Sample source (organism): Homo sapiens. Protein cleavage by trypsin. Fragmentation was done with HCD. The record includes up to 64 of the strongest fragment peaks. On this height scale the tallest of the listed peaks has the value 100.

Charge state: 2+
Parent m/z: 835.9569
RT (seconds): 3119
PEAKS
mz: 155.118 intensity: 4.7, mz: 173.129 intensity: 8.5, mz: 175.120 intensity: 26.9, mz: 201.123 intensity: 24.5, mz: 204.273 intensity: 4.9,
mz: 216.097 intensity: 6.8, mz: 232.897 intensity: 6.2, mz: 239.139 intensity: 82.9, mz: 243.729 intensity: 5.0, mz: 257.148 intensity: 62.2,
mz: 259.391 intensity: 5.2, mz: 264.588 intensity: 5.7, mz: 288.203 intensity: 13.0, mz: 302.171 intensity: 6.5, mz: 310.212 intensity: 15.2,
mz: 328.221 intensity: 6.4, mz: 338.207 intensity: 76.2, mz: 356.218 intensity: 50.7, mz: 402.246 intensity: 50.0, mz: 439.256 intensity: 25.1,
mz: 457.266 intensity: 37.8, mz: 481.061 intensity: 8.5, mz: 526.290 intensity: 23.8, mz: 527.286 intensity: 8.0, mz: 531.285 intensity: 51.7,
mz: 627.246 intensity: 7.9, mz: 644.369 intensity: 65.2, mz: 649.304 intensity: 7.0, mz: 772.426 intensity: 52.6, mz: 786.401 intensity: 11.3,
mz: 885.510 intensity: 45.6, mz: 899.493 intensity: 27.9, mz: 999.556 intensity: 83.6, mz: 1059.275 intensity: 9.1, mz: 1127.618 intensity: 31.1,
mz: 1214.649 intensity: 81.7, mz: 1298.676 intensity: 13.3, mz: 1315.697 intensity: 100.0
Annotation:
mz,ion
175.120,y1 +R
288.203,y2 +L
402.246,y3 +N
531.285,y4 +E
644.369,y5 +L
772.426,y6 +Q
885.510,y7 +L
999.556,y8 +N
1127.618,y9 +Q
1214.649,y10 +S
1315.697,y11 +T
257.148,b2 +[Acetyl]-LT
356.218,b3 +V
457.266,b4 +T
786.401,b7 +SQN
899.493,b8 +L
1298.676,y11-NH3
239.139,b2-H2O
338.207,b3-H2O
439.256,b4-H2O
526.290,b5-H2O
328.221,a3
173.129,TV-CO internal
201.123,TV internal
216.097,SQ internal
302.171,TVT internal
Peptide call: [Acetyl]-LTVTSQNLQLENLR (prob. 99%)
Molecular formula: C71H123N21O25; Precursor error: -0.4 ppm; Cleavages seen: 12 of 13; Protein's organism: Homo sapiens